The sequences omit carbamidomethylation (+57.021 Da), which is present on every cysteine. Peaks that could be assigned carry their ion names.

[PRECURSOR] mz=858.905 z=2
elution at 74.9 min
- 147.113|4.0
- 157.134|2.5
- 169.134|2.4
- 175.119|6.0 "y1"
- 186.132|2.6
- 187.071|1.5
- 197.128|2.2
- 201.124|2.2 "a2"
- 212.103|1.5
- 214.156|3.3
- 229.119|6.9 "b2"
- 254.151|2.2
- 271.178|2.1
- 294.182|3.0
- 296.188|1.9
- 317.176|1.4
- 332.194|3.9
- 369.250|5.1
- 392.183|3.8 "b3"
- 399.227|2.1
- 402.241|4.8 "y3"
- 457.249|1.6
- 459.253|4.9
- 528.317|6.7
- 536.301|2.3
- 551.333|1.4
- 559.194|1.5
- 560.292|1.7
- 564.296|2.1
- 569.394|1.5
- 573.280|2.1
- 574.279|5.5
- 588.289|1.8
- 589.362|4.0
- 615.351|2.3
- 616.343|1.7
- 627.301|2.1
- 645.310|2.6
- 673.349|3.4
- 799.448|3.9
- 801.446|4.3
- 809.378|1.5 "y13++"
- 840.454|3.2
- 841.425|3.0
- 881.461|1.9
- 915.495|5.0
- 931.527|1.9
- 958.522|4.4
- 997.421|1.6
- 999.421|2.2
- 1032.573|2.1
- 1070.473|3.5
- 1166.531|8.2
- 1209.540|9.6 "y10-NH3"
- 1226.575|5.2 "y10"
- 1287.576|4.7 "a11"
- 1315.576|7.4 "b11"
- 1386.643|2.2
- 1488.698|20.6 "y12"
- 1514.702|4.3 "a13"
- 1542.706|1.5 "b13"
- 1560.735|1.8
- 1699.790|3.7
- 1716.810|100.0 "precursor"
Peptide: VEYVPNYMAPEVQR with a sodium ion in place of a proton (+21.982 Da) (unlocalised) - 40%
Measured neutral mass: 1715.795 Da

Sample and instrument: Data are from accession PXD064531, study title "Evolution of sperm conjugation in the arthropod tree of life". Conditions of this sample: organism: Cuerna striata; material: spermatostyles (pooled from several males); extract: SDS-PAGE gel slice, in-gel tryptic digest; fraction: gel slice 3. The sample was digested using trypsin. The instrument in this experiment was Orbitrap Fusion Lumos.